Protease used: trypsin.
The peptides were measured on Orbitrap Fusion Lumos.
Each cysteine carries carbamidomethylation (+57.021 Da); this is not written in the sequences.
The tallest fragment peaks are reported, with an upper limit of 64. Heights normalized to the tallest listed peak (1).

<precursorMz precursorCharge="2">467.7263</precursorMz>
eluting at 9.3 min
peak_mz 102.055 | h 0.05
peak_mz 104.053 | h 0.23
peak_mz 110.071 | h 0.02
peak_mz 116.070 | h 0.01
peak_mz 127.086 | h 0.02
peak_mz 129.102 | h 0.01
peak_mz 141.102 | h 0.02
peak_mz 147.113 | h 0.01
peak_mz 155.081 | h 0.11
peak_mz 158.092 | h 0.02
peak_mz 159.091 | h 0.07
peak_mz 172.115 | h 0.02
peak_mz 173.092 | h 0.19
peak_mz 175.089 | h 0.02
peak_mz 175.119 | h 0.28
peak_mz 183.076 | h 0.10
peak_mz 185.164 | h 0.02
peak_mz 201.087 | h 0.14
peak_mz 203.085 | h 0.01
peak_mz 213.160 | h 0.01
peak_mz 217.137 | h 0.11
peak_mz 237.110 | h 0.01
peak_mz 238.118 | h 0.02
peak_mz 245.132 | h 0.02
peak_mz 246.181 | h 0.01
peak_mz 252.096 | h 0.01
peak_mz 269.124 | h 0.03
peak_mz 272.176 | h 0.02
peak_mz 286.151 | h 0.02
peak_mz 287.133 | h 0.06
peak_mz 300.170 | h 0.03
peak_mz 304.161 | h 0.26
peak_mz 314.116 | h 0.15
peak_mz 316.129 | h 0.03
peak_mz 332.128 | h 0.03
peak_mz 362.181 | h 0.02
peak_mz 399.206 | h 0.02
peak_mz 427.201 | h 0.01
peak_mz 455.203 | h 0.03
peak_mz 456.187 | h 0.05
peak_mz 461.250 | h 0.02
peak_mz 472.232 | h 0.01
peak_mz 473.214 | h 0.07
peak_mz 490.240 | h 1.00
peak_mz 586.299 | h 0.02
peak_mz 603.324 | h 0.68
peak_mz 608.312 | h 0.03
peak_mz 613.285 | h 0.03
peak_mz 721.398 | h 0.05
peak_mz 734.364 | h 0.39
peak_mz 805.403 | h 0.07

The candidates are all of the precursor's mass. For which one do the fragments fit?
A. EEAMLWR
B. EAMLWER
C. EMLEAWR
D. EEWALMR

EAMLWER, option B. Number of matched b and y ions: 2 for A, 8 for B, 2 for C and 2 for D.

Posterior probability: 99%
Annotated peaks: y1 = 175.119, y2 = 304.161, y3 = 490.240, y4 = 603.324, y5 = 734.364, y6 = 805.403, b2 = 201.087, b3 = 332.128, y1-NH3 = 158.092, y2-H2O = 286.151, y2-NH3 = 287.133, y3-H2O = 472.232, y3-NH3 = 473.214, y4-NH3 = 586.299, b2-H2O = 183.076, b3-H2O = 314.116, b4-H2O = 427.201, b5-H2O = 613.285, a1 = 102.055, a2 = 173.092, int AM-CO = 175.089, int AM = 203.085, int ML-CO = 217.137, int ML = 245.132, int LW-CO = 272.176, int LW = 300.170, int WE = 316.129, Imm-M = 104.053, Imm-W = 159.091